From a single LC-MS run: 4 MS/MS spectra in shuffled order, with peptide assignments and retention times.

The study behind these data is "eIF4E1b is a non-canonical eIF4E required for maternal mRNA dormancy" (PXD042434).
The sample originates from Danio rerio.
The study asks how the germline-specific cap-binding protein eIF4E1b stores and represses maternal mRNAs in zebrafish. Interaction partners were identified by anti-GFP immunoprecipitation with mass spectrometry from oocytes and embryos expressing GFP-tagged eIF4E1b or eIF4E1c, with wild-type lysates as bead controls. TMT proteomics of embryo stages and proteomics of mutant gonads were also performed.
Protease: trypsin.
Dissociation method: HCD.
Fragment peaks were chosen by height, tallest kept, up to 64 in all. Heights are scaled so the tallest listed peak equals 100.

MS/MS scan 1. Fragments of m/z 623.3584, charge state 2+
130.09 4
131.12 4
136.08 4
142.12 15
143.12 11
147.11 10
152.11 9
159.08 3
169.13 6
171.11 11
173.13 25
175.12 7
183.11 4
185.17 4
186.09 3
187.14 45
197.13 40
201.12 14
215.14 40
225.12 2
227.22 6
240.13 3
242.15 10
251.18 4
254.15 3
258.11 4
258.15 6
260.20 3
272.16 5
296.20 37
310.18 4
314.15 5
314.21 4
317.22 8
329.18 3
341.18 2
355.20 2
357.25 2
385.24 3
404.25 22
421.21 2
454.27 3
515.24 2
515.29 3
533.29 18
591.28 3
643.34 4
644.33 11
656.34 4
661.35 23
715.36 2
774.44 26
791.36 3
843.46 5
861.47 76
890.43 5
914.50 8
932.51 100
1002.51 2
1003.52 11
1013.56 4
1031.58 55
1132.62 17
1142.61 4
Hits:
* LTVASLQESGLK: 99%
Peak assignments:
147.11: y1
260.20: y2
317.22: y3
404.25: y4
533.29: y5
661.35: y6
774.44: y7
861.47: y8
932.51: y9
1031.58: y10
1132.62: y11
215.14: b2
314.21: b3
385.24: b4
130.09: y1-NH3
515.29: y5-H2O
643.34: y6-H2O
644.33: y6-NH3
843.46: y8-H2O
914.50: y9-H2O
1013.56: y10-H2O
197.13: b2-H2O
296.20: b3-H2O
454.27: b5-H2O
187.14: a2
357.25: a4
143.12: int(VA-CO)
159.08: int(AS)
171.11: int(VA)
173.13: int(TV-CO)
183.11: int(TV-H2O)
201.12: int(TV)
240.13: int(VAS-H2O)
242.15: int(LQ)
254.15: int(TVA-H2O)
258.11: int(QE)
258.15: int(VAS)
272.16: int(TVA)
329.18: int(SLQ)
Elution time: 63.4 minutes

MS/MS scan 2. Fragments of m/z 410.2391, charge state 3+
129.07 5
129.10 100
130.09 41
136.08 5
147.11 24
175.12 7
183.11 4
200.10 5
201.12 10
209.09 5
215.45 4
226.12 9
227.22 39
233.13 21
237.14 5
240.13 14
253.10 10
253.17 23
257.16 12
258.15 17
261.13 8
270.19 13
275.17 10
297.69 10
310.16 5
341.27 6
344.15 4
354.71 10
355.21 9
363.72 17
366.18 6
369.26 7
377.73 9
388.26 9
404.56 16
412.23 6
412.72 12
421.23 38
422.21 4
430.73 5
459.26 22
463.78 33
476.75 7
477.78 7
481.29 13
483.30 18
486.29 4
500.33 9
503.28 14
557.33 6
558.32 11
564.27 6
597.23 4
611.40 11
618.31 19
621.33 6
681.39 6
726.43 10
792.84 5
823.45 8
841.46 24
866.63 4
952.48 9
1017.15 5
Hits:
* IRVNKDDIQK: 99%
Peak assignments:
147.11: y1
275.17: y2
388.26: y3
503.28: y4
618.31: y5
430.73: y7++
270.19: b2
369.26: b3
483.30: b4
611.40: b5
726.43: b6
363.72: b6++
841.46: b7
421.23: b7++
477.78: b8++
129.10: y1-H2O
130.09: y1-NH3
257.16: y2-H2O
258.15: y2-NH3
422.21: y7-NH3++
253.17: b2-NH3
297.69: b5-NH3++
354.71: b6-H2O++
355.21: b6-NH3++
823.45: b7-H2O
412.23: b7-H2O++
412.72: b7-NH3++
341.27: a3
404.56: p-NH3+++
344.15: int(DDI)
Elution time: 18.4 minutes

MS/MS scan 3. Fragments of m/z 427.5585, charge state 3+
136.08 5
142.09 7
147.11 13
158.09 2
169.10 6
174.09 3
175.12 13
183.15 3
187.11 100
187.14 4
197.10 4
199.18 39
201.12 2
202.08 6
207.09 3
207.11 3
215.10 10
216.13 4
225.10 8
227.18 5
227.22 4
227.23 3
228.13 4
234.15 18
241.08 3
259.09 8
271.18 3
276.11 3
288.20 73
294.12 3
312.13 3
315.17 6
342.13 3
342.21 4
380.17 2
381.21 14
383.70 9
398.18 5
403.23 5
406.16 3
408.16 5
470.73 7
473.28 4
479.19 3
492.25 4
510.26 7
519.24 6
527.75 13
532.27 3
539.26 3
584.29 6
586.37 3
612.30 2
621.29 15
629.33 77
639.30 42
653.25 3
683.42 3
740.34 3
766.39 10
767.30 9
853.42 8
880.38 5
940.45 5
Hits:
* LLNSSHPEDLR: 99%
Peak assignments:
175.12: y1
288.20: y2
403.23: y3
532.27: y4
629.33: y5
315.17: y5++
766.39: y6
383.70: y6++
853.42: y7
940.45: y8
470.73: y8++
527.75: y9++
584.29: y10++
227.18: b2
158.09: y1-NH3
271.18: y2-NH3
612.30: y5-NH3
519.24: y9-NH3++
199.18: a2
174.09: int(NS-CO)
197.10: int(SH-CO)
202.08: int(NS)
207.09: int(SH-H2O)
225.10: int(SH)
228.13: int(LN)
294.12: int(SSH-H2O)
312.13: int(SSH)
342.13: int(PED)
479.19: int(HPED)
Elution time: 34.3 minutes

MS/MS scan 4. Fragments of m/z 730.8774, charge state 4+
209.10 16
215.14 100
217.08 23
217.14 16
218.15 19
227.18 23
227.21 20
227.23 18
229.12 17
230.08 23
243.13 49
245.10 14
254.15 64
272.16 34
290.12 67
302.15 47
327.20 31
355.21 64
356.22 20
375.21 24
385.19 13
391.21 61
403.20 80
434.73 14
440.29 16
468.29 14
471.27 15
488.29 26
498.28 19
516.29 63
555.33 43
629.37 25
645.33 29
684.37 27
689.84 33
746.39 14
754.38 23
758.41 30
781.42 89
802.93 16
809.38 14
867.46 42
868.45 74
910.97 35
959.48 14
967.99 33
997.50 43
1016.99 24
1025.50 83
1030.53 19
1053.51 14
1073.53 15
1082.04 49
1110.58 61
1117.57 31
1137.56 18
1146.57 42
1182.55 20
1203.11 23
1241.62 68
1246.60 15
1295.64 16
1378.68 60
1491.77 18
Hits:
* ITGMLLEIDNSELLHMLESPESLHAK: 99%
Peak assignments:
218.15: y2
355.21: y3
468.29: y4
555.33: y5
684.37: y6
781.42: y7
391.21: y7++
868.45: y8
434.73: y8++
997.50: y9
1110.58: y10
1241.62: y11
1378.68: y12
689.84: y12++
1491.77: y13
746.39: y13++
802.93: y14++
910.97: y16++
967.99: y17++
1025.50: y18++
1082.04: y19++
1146.57: y20++
1203.11: y21++
215.14: b2
272.16: b3
403.20: b4
516.29: b5
629.37: b6
758.41: b7
959.48: y17-NH3++
1016.99: y18-NH3++
1073.53: y19-NH3++
1137.56: y20-H2O++
254.15: b3-H2O
385.19: b4-H2O
498.28: b5-H2O
375.21: a4
488.29: a5
209.10: int(HA)
227.18: int(LL)
229.12: int(ID)
230.08: int(DN)
243.13: int(LE)
290.12: int(TGM)
302.15: int(GML)
356.22: int(LLE)
Looks chimeric with: DTESYLDLFTMK, 2+, precursor 731.84. Ions: b2 217.08, y6 754.38, y8 1030.53, y9 1117.57, y10 1246.60
Elution time: 116.4 minutes